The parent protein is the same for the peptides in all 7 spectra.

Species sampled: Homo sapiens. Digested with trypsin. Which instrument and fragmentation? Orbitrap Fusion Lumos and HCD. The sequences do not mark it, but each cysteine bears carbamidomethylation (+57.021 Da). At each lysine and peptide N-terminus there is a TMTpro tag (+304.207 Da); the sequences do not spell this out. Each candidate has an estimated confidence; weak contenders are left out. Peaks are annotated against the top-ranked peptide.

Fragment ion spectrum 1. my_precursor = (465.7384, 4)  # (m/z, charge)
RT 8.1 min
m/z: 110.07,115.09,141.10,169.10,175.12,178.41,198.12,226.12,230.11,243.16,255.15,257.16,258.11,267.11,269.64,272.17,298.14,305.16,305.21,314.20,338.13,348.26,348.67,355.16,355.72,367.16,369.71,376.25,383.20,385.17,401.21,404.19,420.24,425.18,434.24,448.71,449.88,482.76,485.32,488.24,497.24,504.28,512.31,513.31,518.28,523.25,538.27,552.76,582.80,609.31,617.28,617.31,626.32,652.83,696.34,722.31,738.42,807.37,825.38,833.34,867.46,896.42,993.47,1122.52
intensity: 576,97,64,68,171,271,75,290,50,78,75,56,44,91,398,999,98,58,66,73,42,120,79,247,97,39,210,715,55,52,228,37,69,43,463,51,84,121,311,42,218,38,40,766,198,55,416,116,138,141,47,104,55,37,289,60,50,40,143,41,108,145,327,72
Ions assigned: y1 at 175.12 | y2 at 272.17 | y3 at 401.21 | y4 at 538.27 | y4 2+ at 269.64 | y5 at 609.31 | y5 2+ at 305.16 | y6 at 696.34 | y6 2+ at 348.67 | y7 at 825.38 | y8 at 896.42 | y8 2+ at 448.71 | y9 at 993.47 | y9 2+ at 497.24 | y10 at 1122.52 | y12 3+ at 449.88 | b1 at 376.25 | b2 at 513.31 | b2 2+ at 257.16 | b4 at 738.42 | b4 2+ at 369.71 | b5 at 867.46 | b5 2+ at 434.24 | b6 2+ at 482.76 | b7 2+ at 518.28 | b8 2+ at 582.80 | b9 2+ at 626.32 | y2-NH3 at 255.15 | y3-H2O at 383.20 | y7-H2O at 807.37 | y7-H2O 2+ at 404.19 | y9-H2O 2+ at 488.24 | y10-H2O 2+ at 552.76 | y11-NH3 2+ at 617.28 | b9-H2O 2+ at 617.31 | b10-H2O 2+ at 652.83 | a1 at 348.26 | a2 at 485.32 | internal-PA-CO at 141.10 | internal-PA at 169.10 | internal-PQ-CO at 198.12 | internal-PQ at 226.12 | internal-QE-CO at 230.11 | internal-QE at 258.11 | internal-HE at 267.11 | internal-EPA at 298.14 | internal-PQE at 355.16 | internal-PAES at 385.17 | internal-ESAH at 425.18 | internal-PQEPA at 523.25 | H immonium at 110.07 | cleaved tag at 305.21
Candidate sequences:
1. AHPQEPAESAHEPR | firm, 99%

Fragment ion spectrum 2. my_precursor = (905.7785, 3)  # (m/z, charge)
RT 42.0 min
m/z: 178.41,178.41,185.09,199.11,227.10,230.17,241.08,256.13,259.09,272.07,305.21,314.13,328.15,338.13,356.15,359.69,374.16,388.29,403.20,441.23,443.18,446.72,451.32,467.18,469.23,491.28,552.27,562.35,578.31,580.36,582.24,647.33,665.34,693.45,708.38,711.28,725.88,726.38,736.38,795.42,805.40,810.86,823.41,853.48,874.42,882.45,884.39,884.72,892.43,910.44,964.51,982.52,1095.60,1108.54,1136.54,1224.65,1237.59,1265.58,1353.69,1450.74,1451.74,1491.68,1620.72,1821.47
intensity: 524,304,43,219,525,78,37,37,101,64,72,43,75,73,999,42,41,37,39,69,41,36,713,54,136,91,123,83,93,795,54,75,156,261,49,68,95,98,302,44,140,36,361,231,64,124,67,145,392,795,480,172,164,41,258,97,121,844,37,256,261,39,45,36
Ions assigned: y1 at 451.32 | y2 at 580.36 | y3 at 693.45 | y4 at 853.48 | y5 at 982.52 | y6 at 1095.60 | y7 at 1224.65 | y8 at 1353.69 | y9 at 1450.74 | y9 2+ at 725.88 | b2 at 491.28 | b3 at 578.31 | b4 at 665.34 | b5 at 736.38 | b6 at 823.41 | b7 at 910.44 | b9 at 1136.54 | b10 at 1265.58 | b12 at 1491.68 | b13 at 1620.72 | y2-H2O at 562.35 | y5-H2O at 964.51 | b4-H2O at 647.33 | b6-H2O at 805.40 | b7-H2O at 892.43 | a5 at 708.38 | a6 at 795.42 | a7 at 882.45 | a9 at 1108.54 | a10 at 1237.59 | internal-SP at 185.09 | internal-PE-CO at 199.11 | internal-PE at 227.10 | internal-EE-H2O at 241.08 | internal-EE at 259.09 | internal-SPE at 314.13 | internal-PEE-H2O at 338.13 | internal-PEE at 356.15 | internal-SPEE at 443.18 | internal-PEEI at 469.23 | internal-PEEPE at 582.24 | internal-PEEPEE at 711.28 | cleaved tag at 305.21 | y9 2+ isotope at 726.38 | y9 isotope at 1451.74
Candidate sequences:
1. GESSASSPEEPEEIT[Formyl]CLEK | good, 90%

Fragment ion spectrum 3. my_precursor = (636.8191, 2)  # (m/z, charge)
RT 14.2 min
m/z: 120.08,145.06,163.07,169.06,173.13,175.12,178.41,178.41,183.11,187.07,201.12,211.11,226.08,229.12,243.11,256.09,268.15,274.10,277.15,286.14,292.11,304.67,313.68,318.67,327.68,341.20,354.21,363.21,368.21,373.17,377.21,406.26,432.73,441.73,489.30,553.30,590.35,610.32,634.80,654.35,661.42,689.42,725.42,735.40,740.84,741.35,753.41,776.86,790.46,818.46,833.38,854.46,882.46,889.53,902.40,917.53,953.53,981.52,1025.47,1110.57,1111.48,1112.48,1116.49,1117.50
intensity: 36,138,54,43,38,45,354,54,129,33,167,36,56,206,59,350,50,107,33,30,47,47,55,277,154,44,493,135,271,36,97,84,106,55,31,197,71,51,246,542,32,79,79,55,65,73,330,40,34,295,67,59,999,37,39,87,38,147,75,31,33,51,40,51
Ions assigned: y2 at 163.07 | y3 at 292.11 | b1 at 406.26 | b2 at 553.30 | b3 at 654.35 | b4 at 753.41 | b5 at 882.46 | b6 at 981.52 | b7 at 1110.57 | y2-H2O at 145.06 | y3-H2O at 274.10 | y4-H2O at 373.17 | b2-CH4SO at 489.30 | b3-CH4SO at 590.35 | b4-CH4SO at 689.42 | b4-H2O at 735.40 | b5-CH4SO at 818.46 | b6-CH4SO at 917.53 | a4 at 725.42 | a5 at 854.46 | a6 at 953.53 | internal-VEG at 286.14
Candidate sequences:
1. TM[Oxidation]TVEVEGS | firm, 99%

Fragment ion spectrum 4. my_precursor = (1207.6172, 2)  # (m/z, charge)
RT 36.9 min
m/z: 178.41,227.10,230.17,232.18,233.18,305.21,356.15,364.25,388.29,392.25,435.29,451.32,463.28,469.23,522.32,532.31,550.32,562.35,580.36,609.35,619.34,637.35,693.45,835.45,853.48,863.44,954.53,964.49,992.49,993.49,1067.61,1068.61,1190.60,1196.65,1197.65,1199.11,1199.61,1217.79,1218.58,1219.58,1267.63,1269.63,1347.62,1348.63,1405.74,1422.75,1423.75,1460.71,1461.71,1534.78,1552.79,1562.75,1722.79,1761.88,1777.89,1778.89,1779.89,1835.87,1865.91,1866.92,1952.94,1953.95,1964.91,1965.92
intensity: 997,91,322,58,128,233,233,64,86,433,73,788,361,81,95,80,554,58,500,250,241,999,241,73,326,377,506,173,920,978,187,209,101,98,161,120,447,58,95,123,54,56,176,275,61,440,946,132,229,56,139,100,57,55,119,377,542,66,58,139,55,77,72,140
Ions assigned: y1 at 451.32 | y2 at 580.36 | y3 at 693.45 | y4 at 853.48 | y5 at 954.53 | y6 at 1067.61 | y7 at 1196.65 | y9 at 1422.75 | y12 at 1777.89 | b1 at 392.25 | b2 at 463.28 | b3 at 550.32 | b4 at 637.35 | b6 at 863.44 | b7 at 992.49 | b9 at 1218.58 | b10 at 1347.62 | b11 at 1460.71 | y2-H2O at 562.35 | y10-NH3 at 1534.78 | b3-H2O at 532.31 | b4-H2O at 619.34 | a1 at 364.25 | a2 at 435.29 | a3 at 522.32 | a4 at 609.35 | a6 at 835.45 | a7 at 964.49 | prec-NH3 2+ at 1199.11 | internal-PE at 227.10 | internal-PEE at 356.15 | internal-PEEI at 469.23 | cleaved tag at 305.21 | b7 isotope at 993.49 | y6 isotope at 1068.61 | b9 isotope at 1219.58 | b10 isotope at 1348.63 | b11 isotope at 1461.71
Candidate sequences:
1. SASSPEEPEEITCLEK | firm, 99%

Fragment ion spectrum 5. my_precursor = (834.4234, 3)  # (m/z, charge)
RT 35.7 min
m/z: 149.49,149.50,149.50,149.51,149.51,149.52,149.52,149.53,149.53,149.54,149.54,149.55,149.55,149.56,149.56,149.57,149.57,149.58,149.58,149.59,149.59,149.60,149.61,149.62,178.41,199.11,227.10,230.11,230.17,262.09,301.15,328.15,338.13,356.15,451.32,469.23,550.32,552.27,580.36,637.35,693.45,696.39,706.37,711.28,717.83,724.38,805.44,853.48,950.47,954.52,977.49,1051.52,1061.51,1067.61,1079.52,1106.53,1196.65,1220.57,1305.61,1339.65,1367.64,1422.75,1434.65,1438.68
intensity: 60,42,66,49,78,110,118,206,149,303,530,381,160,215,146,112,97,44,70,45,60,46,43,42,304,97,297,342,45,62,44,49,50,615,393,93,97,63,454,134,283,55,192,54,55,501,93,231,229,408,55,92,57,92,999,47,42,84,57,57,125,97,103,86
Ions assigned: y1 at 451.32 | y2 at 580.36 | y3 at 693.45 | y4 at 853.48 | y5 at 954.52 | y6 at 1067.61 | y7 at 1196.65 | y9 at 1422.75 | b3 at 550.32 | b4 at 637.35 | b5 at 724.38 | b7 at 950.47 | b8 at 1079.52 | b10 at 1305.61 | b11 at 1434.65 | b5-H2O at 706.37 | b8-H2O at 1061.51 | a5 at 696.39 | a8 at 1051.52 | internal-PE-CO at 199.11 | internal-PE at 227.10 | internal-TC at 262.09 | internal-PEE-H2O at 338.13 | internal-PEE at 356.15 | internal-PEEI at 469.23 | internal-PEEPEE at 711.28
Candidate sequences:
1. SSASSPEEPEEITCLEK | firm, 99%

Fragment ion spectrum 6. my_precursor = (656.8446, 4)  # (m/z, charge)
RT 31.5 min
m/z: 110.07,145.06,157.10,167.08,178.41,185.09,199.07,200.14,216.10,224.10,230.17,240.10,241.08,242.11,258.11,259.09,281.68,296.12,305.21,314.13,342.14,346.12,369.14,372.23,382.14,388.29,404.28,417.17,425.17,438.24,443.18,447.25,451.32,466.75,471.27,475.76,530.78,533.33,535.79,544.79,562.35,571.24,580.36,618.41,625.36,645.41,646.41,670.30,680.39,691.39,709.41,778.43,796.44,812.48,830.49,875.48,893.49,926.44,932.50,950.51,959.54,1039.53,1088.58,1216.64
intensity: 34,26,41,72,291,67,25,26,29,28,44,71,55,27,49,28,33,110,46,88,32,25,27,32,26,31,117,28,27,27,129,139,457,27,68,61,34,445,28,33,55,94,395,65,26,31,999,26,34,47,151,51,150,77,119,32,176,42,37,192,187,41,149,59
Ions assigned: y1 at 451.32 | y2 at 580.36 | y3 at 709.41 | y4 at 796.44 | y5 at 893.49 | y5 2+ at 447.25 | y6 at 950.51 | y6 2+ at 475.76 | b1 at 404.28 | b2 at 533.33 | b3 at 646.41 | b5 at 830.49 | b6 at 959.54 | b7 at 1088.58 | b8 at 1216.64 | y2-H2O at 562.35 | y2-H2O 2+ at 281.68 | y3-H2O at 691.39 | y4-H2O at 778.43 | y5-H2O at 875.48 | y5-H2O 2+ at 438.24 | y6-H2O at 932.50 | y6-H2O 2+ at 466.75 | y7-H2O 2+ at 530.78 | b5-H2O at 812.48 | a3 at 618.41 | internal-SG at 145.06 | internal-PS-CO at 157.10 | internal-PS-H2O at 167.08 | internal-PS at 185.09 | internal-SQ at 216.10 | internal-GPS-H2O at 224.10 | internal-EQ-H2O at 240.10 | internal-EE-H2O at 241.08 | internal-GPS at 242.11 | internal-EQ at 258.11 | internal-EE at 259.09 | internal-PSE-H2O at 296.12 | internal-PSE at 314.13 | internal-SEE at 346.12 | internal-PSEE at 443.18 | internal-PSEEQ at 571.24 | internal-PSEEQV at 670.30 | cleaved tag at 305.21
Candidate sequences:
1. VELPSEEQVSGSQGPSEEK | firm, 99%

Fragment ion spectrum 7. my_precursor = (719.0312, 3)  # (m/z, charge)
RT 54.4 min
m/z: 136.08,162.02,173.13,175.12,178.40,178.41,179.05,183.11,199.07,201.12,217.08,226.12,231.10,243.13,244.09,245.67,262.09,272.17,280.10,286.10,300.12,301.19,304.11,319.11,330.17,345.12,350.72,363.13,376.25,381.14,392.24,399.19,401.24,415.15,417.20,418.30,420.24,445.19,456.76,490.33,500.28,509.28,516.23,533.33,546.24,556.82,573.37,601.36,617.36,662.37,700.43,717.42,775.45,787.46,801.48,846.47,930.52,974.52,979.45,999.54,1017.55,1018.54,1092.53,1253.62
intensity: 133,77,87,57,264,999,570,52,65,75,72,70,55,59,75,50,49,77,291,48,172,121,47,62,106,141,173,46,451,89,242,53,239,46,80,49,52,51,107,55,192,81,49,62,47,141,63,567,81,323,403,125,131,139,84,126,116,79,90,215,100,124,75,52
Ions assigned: y1 at 179.05 | y2 at 280.10 | y3 at 381.14 | b1 at 376.25 | b3 at 601.36 | b4 at 700.43 | b5 at 801.48 | b6 at 930.52 | b7 at 1017.55 | y2-H2O at 262.09 | y3-H2O at 363.13 | b7-H2O at 999.54 | a3 at 573.37 | internal-ESS-H2O at 286.10 | internal-ESS at 304.11 | internal-VTE at 330.17 | internal-VTES at 417.20
Candidate sequences:
1. APQVTESIESSELVTTC | firm, 99%

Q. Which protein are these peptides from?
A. A-kinase anchor protein 12 (AKAP12, Q02952).